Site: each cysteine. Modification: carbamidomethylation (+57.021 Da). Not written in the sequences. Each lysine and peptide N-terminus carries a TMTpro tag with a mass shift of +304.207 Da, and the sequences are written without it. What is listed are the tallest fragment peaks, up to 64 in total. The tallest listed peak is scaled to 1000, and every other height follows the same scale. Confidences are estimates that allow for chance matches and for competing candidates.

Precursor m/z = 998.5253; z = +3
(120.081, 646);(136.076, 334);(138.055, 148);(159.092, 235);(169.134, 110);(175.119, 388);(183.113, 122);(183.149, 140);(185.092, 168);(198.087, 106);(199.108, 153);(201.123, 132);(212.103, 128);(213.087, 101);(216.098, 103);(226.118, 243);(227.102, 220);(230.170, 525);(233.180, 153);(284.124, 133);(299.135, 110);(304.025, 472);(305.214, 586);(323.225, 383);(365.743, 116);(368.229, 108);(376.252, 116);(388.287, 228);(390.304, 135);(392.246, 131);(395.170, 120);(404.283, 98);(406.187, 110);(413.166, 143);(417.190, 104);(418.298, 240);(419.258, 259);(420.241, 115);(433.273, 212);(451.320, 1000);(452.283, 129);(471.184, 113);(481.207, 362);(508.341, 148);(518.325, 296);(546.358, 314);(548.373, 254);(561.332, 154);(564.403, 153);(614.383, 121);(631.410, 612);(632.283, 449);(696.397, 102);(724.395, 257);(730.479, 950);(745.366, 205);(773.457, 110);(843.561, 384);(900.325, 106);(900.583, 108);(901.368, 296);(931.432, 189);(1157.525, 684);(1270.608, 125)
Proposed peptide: NVLVIGTTGSQTTFLPEGELPECAR - 99%
Modified residues: only the fixed ones
Formula: C124[13C]7H214N32[15N]2O43S
Error: +1.3 ppm
Share of listed intensity explained: 41%
Bond coverage: 13 of 24
Protein's organism: Rattus norvegicus
Measured neutral mass: 2992.554 Da
Residues whose order the peaks leave open: T7-F14, P16-E17, G18-E19, P21-E22, C23-A24
Assignments:
- 175.119: y1
- 406.187: y3
- 632.283: y5
- 745.366: y6
- 931.432: y8
- 1157.525: y10
- 1270.608: y11
- 419.258: b1
- 518.325: b2
- 631.410: b3
- 730.479: b4
- 843.561: b5
- 900.583: b6
- 614.383: b3-NH3
- 284.124: internal-PEG
- 413.166: internal-PEGE
- 120.081: immonium F
- 305.214: whole tag

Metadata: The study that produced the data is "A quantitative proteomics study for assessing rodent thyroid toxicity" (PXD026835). Organism of origin: Rattus norvegicus. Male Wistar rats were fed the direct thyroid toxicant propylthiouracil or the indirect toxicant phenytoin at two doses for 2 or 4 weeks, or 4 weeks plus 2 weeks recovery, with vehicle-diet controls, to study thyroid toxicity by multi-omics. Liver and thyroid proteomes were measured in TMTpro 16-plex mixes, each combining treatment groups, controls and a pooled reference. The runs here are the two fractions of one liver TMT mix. The sample: strain: Wistar (RjHan:WI), male; material: liver; fraction: 2. For digestion, trypsin was used. Spectra were acquired by HCD fragmentation; the instrument was Q Exactive HF.